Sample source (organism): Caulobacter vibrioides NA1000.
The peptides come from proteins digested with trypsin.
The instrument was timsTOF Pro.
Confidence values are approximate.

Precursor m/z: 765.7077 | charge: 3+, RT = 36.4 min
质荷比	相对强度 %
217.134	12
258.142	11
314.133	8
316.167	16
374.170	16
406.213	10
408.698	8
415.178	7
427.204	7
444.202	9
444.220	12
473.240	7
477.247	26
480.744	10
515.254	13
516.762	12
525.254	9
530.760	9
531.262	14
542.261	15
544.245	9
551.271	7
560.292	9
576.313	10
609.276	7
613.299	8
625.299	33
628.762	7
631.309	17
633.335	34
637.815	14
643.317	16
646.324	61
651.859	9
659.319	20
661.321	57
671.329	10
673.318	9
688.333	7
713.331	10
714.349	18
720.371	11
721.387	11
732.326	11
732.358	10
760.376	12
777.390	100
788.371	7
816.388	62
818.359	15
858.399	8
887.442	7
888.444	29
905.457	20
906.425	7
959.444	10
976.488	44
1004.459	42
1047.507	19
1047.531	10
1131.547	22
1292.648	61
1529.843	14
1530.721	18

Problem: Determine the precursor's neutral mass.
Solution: 2294.101 Da = 3 × (m/z − 1.00728).

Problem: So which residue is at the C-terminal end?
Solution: K (lysine).

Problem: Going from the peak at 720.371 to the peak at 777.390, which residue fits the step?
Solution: A gap of 57.019 fits glycine (G), residue mass 57.021.

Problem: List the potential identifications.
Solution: TSPEFVASGQPFAAQGSGVAMQK, confident, 99%

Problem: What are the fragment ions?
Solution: 258.142 -> a(3), 314.133 -> internal SPE, 316.167 -> internal PFA, 374.170 -> internal PEF, 406.213 -> y(3), 415.178 -> b(4), 444.220 -> y(9)-H2O++, 473.240 -> internal PEFV, 477.247 -> y(4), 515.254 -> y(11)-H2O++, 544.245 -> b(5)-H2O, 576.313 -> y(5), 631.309 -> internal PEFVAS, 633.335 -> y(6), 637.815 -> y(13)-NH3++, 643.317 -> b(6)-H2O, 646.324 -> y(13)++, 661.321 -> b(6), 714.349 -> b(7)-H2O, 720.371 -> y(7), 732.358 -> b(7), 760.376 -> y(8)-NH3, 777.390 -> y(8), 858.399 -> b(9)-H2O, 887.442 -> y(9)-H2O, 905.457 -> y(9), 959.444 -> y(10)-NH3, 976.488 -> y(10), 1004.459 -> b(10), 1047.531 -> y(11)